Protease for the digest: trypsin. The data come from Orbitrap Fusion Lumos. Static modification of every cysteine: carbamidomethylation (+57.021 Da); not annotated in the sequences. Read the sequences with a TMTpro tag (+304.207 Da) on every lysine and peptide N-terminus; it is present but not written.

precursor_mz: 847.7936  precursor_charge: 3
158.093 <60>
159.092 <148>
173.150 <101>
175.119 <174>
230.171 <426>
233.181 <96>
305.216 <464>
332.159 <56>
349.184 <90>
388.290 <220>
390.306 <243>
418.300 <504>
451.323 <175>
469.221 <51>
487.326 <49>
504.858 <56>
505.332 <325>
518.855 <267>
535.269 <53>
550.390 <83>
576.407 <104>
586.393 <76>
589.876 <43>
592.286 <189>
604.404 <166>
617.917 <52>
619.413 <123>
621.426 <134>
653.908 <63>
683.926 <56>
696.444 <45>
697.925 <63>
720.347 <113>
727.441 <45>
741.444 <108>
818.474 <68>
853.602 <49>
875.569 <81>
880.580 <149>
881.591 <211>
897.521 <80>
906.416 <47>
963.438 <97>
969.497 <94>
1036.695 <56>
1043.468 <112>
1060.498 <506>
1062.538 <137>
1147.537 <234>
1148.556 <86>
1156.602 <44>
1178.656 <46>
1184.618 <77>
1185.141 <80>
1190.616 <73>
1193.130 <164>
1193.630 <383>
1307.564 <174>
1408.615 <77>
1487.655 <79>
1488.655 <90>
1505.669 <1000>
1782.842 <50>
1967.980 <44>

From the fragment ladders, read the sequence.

With m/z 847.7936 and charge 3+, the precursor has a neutral mass of 2540.359 Da.

The y ions, taken from the C-terminus, build up from water plus a proton (19.018):
y1 175.119: +156.101 = R
y3 349.184: +174.065 = maybe S + S
y4 535.269: +186.085 = W
y5 592.286: +57.017 = G
y6 720.347: +128.061 = Q
y7 906.416: +186.069 = W
y8 963.438: +57.022 = G
y9 1060.498: +97.060 = P
y10 1147.537: +87.039 = S
y11 1307.564: +160.027 = C(+57.02)
y12 1408.615: +101.051 = T
y13 1505.669: +97.054 = P
Interval from the last y ion to the full peptide (MH+): 1035.70 = an open gap

Beginning at a proton (1.007), read the b ions from the N-terminus:
b1 418.300: +417.293 = L/I with the terminal +304.21
b2 505.332: +87.032 = S
b3 604.404: +99.072 = V
b4 1036.695: +432.291 = K(+304.21)

From these steps alone: LSVKPTCSPGWQGW[174.065]R. Each L may be isoleucine.

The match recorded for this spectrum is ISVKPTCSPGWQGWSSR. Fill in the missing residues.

174.065 = SS (calculated 174.064)
Total: 2540.346 Da calculated, 2540.359 Da from the precursor.

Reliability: 99%
Peak assignments:
158.093	y1-NH3+
159.092	imm(W)
175.119	y1+
305.216	tag ion
332.159	y3-NH3+
349.184	y3+
390.306	a1+
418.300	b1+
469.221	int PGWQ
487.326	b2-H2O+
505.332	b2+
518.855	b4++
535.269	y4+
576.407	a3+
586.393	b3-H2O+
592.286	y5+
604.404	b3+
619.413	int SVK
697.925	b7++
720.347	y6+
741.444	b8++
818.474	b10++
906.416	y7+
963.438	y8+
969.497	y14++
1036.695	b4+
1043.468	y9-NH3+
1060.498	y9+
1062.538	y16++
1147.537	y10+
1307.564	y11+
1408.615	y12+
1487.655	y13-H2O+
1488.655	y13-NH3+
1505.669	y13+